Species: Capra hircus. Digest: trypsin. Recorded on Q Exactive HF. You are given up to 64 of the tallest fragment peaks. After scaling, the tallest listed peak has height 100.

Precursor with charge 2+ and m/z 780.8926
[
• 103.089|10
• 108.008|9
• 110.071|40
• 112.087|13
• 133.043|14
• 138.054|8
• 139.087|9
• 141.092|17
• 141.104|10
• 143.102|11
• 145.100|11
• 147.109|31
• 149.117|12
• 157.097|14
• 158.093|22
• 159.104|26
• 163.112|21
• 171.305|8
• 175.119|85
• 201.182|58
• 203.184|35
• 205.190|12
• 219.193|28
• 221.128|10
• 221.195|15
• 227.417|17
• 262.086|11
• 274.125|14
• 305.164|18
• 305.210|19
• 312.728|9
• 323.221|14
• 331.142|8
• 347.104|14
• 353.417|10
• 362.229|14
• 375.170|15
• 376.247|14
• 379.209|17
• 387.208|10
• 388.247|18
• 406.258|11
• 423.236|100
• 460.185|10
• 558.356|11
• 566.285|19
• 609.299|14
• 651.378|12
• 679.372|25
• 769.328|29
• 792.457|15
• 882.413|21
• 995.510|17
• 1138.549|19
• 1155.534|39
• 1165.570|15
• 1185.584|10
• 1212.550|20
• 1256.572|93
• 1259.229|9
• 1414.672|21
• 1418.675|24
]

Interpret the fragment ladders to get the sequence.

With m/z 780.8926 and charge 2+, the precursor has a neutral mass of 1559.771 Da.

Reading the y ions from the C-terminus, with water plus a proton (19.018) as the start:
y1 175.119: +156.101 = R
y3 423.236: +248.117 = a gap that could be F + T
y 609.299: +186.063 = a gap that could be W, or A + D, or E + G
y 769.328: +160.029 = C(+57.02)
y 882.413: +113.085 = L/I
y 995.510: +113.097 = L/I
y 1155.534: +160.024 = C(+57.02)
Gap between the last y ion and the whole peptide (MH+): 405.24 = T with the terminal +304.21

Reading from the N-terminal end, the b series starts at a proton (1.007):
b1 406.258: +405.251 = T with the terminal +304.21
b2 566.285: +160.027 = C(+57.02)
b3 679.372: +113.087 = L/I
b4 792.457: +113.085 = L/I
b 1138.549: +346.092 = a gap that could be C(+57.02) + W
Subtracting water and the last b ion from MH+: 404.22 = a stretch that the mass alone does not identify

Result: [iTRAQ8plex]-TC[Carbamidomethyl]LLC[Carbamidomethyl][186.063][248.117]R, incomplete where a mass is shown. L = Leu or Ile.

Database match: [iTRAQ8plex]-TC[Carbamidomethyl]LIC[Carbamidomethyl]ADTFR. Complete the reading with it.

The gap of 186.063 is AD, calculated 186.064.
The gap of 248.117 is TF, calculated 248.116.
Whole peptide: calculated 1559.774 Da, measured 1559.771.

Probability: 99%
What each peak is: 423.236 = y3; 175.119 = y1; 1155.534 = y9; 769.328 = y6; 679.372 = b3; 158.093 = y1-NH3; 882.413 = y7; 305.210 = cleaved tag; 566.285 = b2; 1138.549 = b7; 305.164 = y2-NH3; 995.510 = y8; 792.457 = b4; 133.043 = imm. C(cam); 347.104 = int. C[Carbamidomethyl]AD; 609.299 = y5; 112.087 = imm. R-NH3; 651.378 = a3; 406.258 = b1; 387.208 = int. C[Carbamidomethyl]LI; 460.185 = int. IC[Carbamidomethyl]AD